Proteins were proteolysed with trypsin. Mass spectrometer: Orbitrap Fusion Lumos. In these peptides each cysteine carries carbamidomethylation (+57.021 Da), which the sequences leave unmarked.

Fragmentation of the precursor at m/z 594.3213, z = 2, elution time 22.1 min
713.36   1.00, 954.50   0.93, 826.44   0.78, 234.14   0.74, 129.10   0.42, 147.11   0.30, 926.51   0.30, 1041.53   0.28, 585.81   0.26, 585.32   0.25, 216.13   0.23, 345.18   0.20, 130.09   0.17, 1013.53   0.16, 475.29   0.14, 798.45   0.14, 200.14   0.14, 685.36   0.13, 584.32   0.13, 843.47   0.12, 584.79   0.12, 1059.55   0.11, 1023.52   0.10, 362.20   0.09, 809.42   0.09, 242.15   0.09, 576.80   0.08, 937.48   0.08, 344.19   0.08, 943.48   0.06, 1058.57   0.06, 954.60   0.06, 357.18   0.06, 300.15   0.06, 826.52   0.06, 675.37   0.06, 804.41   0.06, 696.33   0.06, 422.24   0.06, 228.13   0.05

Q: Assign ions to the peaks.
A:
129.10 → y1-18
130.09 → y1-17
147.11 → y1
200.14 → a2
216.13 → y2-18
228.13 → b2
234.14 → y2
242.15 → internal-LQ
344.19 → y3-18
345.18 → y3-17
357.18 → b6(2+)
362.20 → y3
475.29 → y4
584.32 → b5
585.32 → precursor-18(2+)
585.81 → precursor-17(2+)
675.37 → y6
685.36 → a6
696.33 → b6-17
713.36 → b6
798.45 → a7
804.41 → y7
809.42 → b7-17
826.44 → b7
926.51 → a8
937.48 → b8-17
943.48 → y8-17
954.50 → b8
1013.53 → a9
1023.52 → b9-18
1041.53 → b9

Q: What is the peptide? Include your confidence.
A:
1. NLREAELQSK, probability 0.99

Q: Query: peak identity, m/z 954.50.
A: m/z 954.50 corresponds to b8, i.e. the first 8 residues (NLREAELQ), charge 1+.